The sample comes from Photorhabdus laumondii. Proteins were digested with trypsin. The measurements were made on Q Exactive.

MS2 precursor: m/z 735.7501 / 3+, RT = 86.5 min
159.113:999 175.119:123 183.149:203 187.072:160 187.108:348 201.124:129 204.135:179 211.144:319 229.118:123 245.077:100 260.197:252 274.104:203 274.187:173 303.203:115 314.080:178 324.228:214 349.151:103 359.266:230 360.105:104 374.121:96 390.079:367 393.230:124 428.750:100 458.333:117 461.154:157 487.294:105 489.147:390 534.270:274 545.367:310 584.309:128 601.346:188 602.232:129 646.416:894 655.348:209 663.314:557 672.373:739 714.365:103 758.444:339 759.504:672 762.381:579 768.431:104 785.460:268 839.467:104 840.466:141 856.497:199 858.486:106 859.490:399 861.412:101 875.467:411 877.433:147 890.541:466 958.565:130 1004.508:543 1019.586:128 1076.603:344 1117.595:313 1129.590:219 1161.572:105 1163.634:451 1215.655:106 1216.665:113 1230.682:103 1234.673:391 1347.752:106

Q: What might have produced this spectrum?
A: SVPLLYNALASGEMLTSVVLK [probable]

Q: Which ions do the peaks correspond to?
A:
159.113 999 a2
175.119 123 ?
183.149 203 ?
187.072 160 ?
187.108 348 b2
201.124 129 ?
204.135 179 ?
211.144 319 ?
229.118 123 ?
245.077 100 ?
260.197 252 y2
274.104 203 internal SGE
274.187 173 ?
303.203 115 ?
314.080 178 ?
324.228 214 internal PLL
349.151 103 internal YNA
359.266 230 y3
360.105 104 ?
374.121 96 ?
390.079 367 ?
393.230 124 ?
428.750 100 ?
458.333 117 y4
461.154 157 ?
487.294 105 internal PLLY
489.147 390 ?
534.270 274 ?
545.367 310 y5
584.309 128 ?
601.346 188 ?
602.232 129 ?
646.416 894 y6
655.348 209 ?
663.314 557 ?
672.373 739 internal PLLYNA
714.365 103 ?
758.444 339 ?
759.504 672 y7
762.381 579 ?
768.431 104 ?
785.460 268 ?
839.467 104 ?
840.466 141 b8-H2O
856.497 199 ?
858.486 106 ?
859.490 399 ?
861.412 101 ?
875.467 411 ?
877.433 147 ?
890.541 466 y8
958.565 130 ?
1004.508 543 ?
1019.586 128 y9
1076.603 344 y10
1117.595 313 ?
1129.590 219 ?
1161.572 105 ?
1163.634 451 y11
1215.655 106 ?
1216.665 113 y12-H2O
1230.682 103 ?
1234.673 391 y12
1347.752 106 y13

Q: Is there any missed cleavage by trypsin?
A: Zero.

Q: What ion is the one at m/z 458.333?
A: The ion at m/z 458.333 is y4, corresponding to the last 4 residues (VVLK), charge 1+.

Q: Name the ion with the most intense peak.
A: For m/z 159.113, the assignment is a2: the first 2 residues (SV), charge 1+, minus CO.

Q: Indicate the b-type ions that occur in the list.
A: b2.